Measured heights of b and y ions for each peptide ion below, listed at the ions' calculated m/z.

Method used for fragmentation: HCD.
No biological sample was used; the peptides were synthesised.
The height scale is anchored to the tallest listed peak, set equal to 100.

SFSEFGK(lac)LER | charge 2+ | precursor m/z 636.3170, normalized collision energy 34
(175.119,18) [y1],(235.108,31) [b2],
(304.162,9) [y2],(322.140,8) [b3],
(411.229,6) [y6++],(417.246,14) [y3],
(451.182,1) [b4],(617.362,8) [y4],
(674.383,54) [y5],(821.452,66) [y6],
(950.494,26) [y7],(1037.526,100) [y8]

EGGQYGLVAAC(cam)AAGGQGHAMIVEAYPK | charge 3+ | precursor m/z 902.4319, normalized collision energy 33
(147.113,21) [y1],(187.071,5) [b2],
(244.093,7) [b3],(244.166,100) [y2],
(304.158,6) [y5++],(372.151,16) [b4],
(407.229,25) [y3],(478.266,17) [y4],
(535.215,5) [b5],(592.236,8) [b6],
(607.309,10) [y5],(672.342,5) [y12++],
(705.320,8) [b7],(706.377,19) [y6],
(729.364,12) [y14++],(764.882,12) [y15++],
(800.401,18) [y16++],(804.389,7) [b8],
(819.461,5) [y7],(880.416,19) [y17++],
(915.935,29) [y18++],(950.502,14) [y8],
(951.453,41) [y19++],(1000.988,19) [y20++],
(1021.539,15) [y9],(1057.530,5) [y21++],
(1086.040,18) [y22++],(1158.598,8) [y10],
(1167.572,8) [y23++],(1215.619,20) [y11],
(1343.678,7) [y12],(1400.699,10) [y13],
(1457.721,26) [y14],(1528.758,17) [y15],
(1599.795,10) [y16],(1759.825,8) [y17]

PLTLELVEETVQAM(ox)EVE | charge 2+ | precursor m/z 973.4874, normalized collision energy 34
(148.060,27) [y1],(211.144,27) [b2],
(247.129,18) [y2],(312.192,40) [b3],
(425.276,18) [b4],(523.207,9) [y4],
(554.318,94) [b5],(667.403,100) [b6],
(766.471,61) [b7],(895.513,35) [b8],
(1024.556,35) [b9],(1125.604,22) [b10]

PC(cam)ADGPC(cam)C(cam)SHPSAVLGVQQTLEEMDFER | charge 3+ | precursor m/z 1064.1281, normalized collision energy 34
(175.119,79) [y1],(226.119,10) [y3++],
(258.091,87) [b2],(329.128,39) [b3],
(444.155,78) [b4],(451.230,88) [y3],
(501.176,12) [b5],(566.257,21) [y4],
(663.737,24) [b12++],(697.297,28) [y5],
(699.255,37) [b13++],(748.789,39) [b14++],
(826.340,43) [y6],(955.383,68) [y7],
(1068.467,54) [y8],(1142.381,37) [b10],
(1169.514,100) [y9],(1297.573,49) [y10],
(1345.604,14) [y23++],(1374.115,16) [y24++],
(1425.631,48) [y11],(1581.721,65) [y13],
(1694.805,35) [y14]

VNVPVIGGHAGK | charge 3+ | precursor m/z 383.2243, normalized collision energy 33
(147.113,16) [y1],(204.134,20) [y2],
(206.619,1) [y4++],(214.119,100) [b2],
(275.171,18) [y3],(313.187,5) [b3],
(410.240,4) [b4],(412.230,15) [y4],
(418.243,10) [y9++],(469.252,10) [y5],
(526.273,57) [y6],(639.357,76) [y7],
(738.426,27) [y8],(835.478,16) [y9]

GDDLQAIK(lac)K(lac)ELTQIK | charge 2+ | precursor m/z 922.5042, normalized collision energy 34
(147.113,32) [y1],(173.056,19) [b2],
(260.197,27) [y2],(288.083,100) [b3],
(388.255,15) [y3],(401.167,26) [b4],
(489.303,47) [y4],(529.225,7) [b5],
(557.293,4) [b9++],(566.335,5) [y8++],
(600.262,19) [b6],(602.387,29) [y5],
(658.395,5) [y10++],(713.346,7) [b7],
(731.430,37) [y6],(913.463,6) [b8],
(931.546,51) [y7],(1131.662,79) [y8],
(1244.746,45) [y9],(1315.783,59) [y10],
(1443.842,10) [y11]